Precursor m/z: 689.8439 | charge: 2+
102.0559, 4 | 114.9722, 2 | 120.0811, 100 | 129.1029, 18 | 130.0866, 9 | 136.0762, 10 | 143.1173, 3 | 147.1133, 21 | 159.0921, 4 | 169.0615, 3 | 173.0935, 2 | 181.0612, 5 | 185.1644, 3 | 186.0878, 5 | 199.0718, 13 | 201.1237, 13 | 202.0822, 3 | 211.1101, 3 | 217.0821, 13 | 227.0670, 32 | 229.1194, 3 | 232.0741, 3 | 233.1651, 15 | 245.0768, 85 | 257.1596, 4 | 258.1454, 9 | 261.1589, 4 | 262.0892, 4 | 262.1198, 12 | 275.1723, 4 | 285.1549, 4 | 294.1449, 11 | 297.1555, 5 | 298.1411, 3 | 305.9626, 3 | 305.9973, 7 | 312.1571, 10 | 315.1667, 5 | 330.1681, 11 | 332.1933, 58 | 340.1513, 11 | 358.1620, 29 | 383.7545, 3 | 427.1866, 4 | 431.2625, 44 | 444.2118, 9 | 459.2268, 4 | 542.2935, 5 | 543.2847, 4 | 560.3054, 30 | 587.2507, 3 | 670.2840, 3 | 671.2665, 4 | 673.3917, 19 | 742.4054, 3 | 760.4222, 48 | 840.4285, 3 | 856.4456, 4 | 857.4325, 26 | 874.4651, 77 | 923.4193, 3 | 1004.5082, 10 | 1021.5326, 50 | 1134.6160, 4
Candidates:
  EDLFNSLEVGQK - 0.99
Formula: C60H95N15O22 | Mass error: -3.2 ppm | Protein match: 30S ribosomal protein S1 (rpsA, Q18AI4) | Taxon: Clostridioides difficile | Precursor neutral mass: 1377.673 Da | Stretches of unproven order: E1-D2
Marked peaks: 147.1133 (y1), 275.1723 (y2), 332.1933 (y3), 431.2625 (y4), 560.3054 (y5), 673.3917 (y6), 760.4222 (y7), 874.4651 (y8), 1021.5326 (y9), 1134.6160 (y10), 245.0768 (b2), 358.1620 (b3), 129.1029 (y1-18), 130.0866 (y1-17), 257.1596 (y2-18), 258.1454 (y2-17), 315.1667 (y3-17), 542.2935 (y5-18), 543.2847 (y5-17), 742.4054 (y7-18), 857.4325 (y8-17), 1004.5082 (y9-17), 227.0670 (b2-18), 340.1513 (b3-18), 102.0559 (a1), 217.0821 (a2), 330.1681 (a3), 186.0878 (internal GQ), 201.1237 (internal SL), 202.0822 (internal NS), 229.1194 (internal DL), 233.1651 (internal LF-28), 261.1589 (internal LF), 262.1198 (internal FN), 285.1549 (internal VGQ), 444.2118 (internal NSLE), 120.0811 (imm. F)

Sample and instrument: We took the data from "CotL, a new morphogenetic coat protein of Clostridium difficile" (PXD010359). The sample was sourced from Clostridioides difficile 630. The sample: strain: 630; material: spores; extract: total spore proteins, urea 8 M. Digestion was done with trypsin. Data were collected with HCD fragmentation on Q Exactive HF.